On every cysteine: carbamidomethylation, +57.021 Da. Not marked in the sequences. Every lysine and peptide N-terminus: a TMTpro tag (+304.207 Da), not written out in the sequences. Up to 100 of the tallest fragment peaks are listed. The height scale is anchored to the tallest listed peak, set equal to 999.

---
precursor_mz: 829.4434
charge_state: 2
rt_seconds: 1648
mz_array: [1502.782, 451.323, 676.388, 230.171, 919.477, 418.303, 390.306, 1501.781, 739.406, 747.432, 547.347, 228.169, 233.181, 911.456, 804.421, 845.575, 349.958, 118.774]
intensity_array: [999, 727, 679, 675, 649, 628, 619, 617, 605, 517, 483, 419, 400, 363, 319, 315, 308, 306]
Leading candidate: LEEAGDGCAK (0.99)
Calculated monoisotopic mass: 1656.8638 Da
Matched peaks:
ion	m/z
y1 +K	451.323
y4 +GCA	739.406
y6 +GD	911.456
b1 +L	418.303
b2 +E	547.347
b3 +E	676.388
b4 +A	747.432
b6 +GD	919.477
a1	390.306

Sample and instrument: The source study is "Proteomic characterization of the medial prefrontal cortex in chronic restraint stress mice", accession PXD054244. Source species: Mus musculus. Chronic restraint stress was used to model depression in mice, and proteins of the medial prefrontal cortex were compared between stressed and control mice by TMT-labelled quantitative proteomics. Differential proteins were analysed for functional enrichment, pointing to synaptic function, autophagy and Wnt2b/beta-catenin signalling. Recorded for this sample: material: medial prefrontal cortex. Enzymatic digestion was performed using trypsin. Data were collected on Orbitrap Fusion Lumos.